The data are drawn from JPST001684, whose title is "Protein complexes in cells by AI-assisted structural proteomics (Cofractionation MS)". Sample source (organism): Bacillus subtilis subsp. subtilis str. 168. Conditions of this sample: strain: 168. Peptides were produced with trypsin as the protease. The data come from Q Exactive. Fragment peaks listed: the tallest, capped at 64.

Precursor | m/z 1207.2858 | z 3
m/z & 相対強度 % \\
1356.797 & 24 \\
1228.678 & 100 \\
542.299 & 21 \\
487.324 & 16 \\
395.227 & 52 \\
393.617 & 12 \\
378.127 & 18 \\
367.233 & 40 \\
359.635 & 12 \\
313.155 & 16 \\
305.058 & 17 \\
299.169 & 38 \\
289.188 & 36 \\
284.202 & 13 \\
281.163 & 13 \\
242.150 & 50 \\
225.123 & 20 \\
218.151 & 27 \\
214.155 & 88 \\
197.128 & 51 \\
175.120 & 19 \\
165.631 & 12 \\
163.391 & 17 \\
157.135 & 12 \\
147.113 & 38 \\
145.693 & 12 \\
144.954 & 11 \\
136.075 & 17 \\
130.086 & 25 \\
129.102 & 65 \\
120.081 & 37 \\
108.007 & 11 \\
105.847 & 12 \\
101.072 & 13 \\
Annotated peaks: 147.113 y1 +K | 218.151 y2 +A | 289.188 y3 +A | 1228.678 y11 | 1356.797 y12 +K | 242.150 b2 +QI | 299.169 b3 +G | 129.102 y1-18 | 130.086 y1-17 | 225.123 b2-17 | 281.163 b3-18 | 395.227 b4-17 | 542.299 b5-17 | 101.072 a1 | 214.155 a2 | 378.127 internal FDD | 120.081 imm. F | 136.075 imm. Y
Best candidate: QIGLFDDFEVIQTADDVEEVKPNPELYLLAAK 60%
Observed mass: 3618.836 Da